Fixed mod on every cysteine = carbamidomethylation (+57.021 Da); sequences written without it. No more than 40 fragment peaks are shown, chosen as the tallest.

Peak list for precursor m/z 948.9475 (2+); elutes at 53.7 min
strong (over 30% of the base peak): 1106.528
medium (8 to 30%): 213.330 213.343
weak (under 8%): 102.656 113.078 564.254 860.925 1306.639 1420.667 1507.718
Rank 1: GFGQSNSLPTASSVGSGMGR, 90%
Precursor mass error: +0.5 ppm
Intensity explained: 71%
Cleavages seen: 5 of 19
Neutral mass: 1895.880 Da
Order not shown by the fragments: G1-Q4, S7-L8, P9-V14, G15-R20
Labelled peaks:
  564.254 y_6
  1106.528 y_12
  1306.639 y_14
  1420.667 y_15
  1507.718 y_16

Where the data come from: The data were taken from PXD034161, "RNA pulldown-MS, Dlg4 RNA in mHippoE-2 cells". Organism of origin: Mus musculus. Recorded for this sample: strain: mHippoE-2; material: hippocampal cell line lysate; extract: RNA pulldown, streptavidin-agarose, biotin elution. Proteolysis was carried out with trypsin. Analysis was carried out on Q Exactive HF.